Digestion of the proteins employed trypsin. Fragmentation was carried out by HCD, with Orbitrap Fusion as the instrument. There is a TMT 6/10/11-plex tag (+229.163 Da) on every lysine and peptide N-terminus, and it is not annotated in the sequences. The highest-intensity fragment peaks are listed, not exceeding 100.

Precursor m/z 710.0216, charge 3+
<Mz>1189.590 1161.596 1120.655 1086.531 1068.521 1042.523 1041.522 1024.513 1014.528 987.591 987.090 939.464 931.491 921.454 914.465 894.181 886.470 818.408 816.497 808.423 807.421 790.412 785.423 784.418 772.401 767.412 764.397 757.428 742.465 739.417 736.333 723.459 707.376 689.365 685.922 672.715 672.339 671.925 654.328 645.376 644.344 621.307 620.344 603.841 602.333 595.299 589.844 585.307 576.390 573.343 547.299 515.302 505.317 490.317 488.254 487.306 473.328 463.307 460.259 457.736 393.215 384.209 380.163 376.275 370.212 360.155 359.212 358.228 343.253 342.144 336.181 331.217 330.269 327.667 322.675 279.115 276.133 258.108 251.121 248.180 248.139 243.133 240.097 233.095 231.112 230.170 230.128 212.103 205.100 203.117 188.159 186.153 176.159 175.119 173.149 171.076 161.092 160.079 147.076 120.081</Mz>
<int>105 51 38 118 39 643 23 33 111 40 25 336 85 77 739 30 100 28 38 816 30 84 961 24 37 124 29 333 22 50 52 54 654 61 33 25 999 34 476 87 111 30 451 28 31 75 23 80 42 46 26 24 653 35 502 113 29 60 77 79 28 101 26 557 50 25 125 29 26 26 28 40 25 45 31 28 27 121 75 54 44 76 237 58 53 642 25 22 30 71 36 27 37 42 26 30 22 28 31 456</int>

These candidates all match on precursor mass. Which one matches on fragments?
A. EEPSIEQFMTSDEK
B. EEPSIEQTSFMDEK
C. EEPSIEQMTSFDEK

Which one? A, EEPSIEQFMTSDEK. The number of matched b and y ions is 15 for A, 11 for B and 13 for C.

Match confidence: confident, 99%
Matched peaks: 120.081 is immonium F | 205.100 is internal MT-CO | 230.170 is tag ion | 233.095 is internal MT | 240.097 is internal EQ-H2O | 243.133 is internal IE | 248.139 is internal QF-CO | 251.121 is internal FM-CO | 258.108 is internal EQ | 276.133 is internal QF | 279.115 is internal FM | 331.217 is a_1 | 359.212 is b_1 | 376.275 is y_1 | 380.163 is internal FMT | 460.259 is a_2 | 487.306 is y_2-H2O | 488.254 is b_2 | 505.317 is y_2 | 585.307 is b_3 | 602.333 is y_3-H2O | 620.344 is y_3 | 644.344 is a_4 | 654.328 is b_4-H2O | 672.339 is b_4 | 689.365 is y_4-H2O | 707.376 is y_4 | 757.428 is a_5 | 767.412 is b_5-H2O | 785.423 is b_5 | 790.412 is y_5-H2O | 808.423 is y_5 | 886.470 is a_6 | 914.465 is b_6 | 921.454 is y_6-H2O | 939.464 is y_6 | 1014.528 is a_7 | 1024.513 is b_7-H2O | 1042.523 is b_7 | 1068.521 is y_7-H2O | 1086.531 is y_7 | 1161.596 is a_8 | 1189.590 is b_8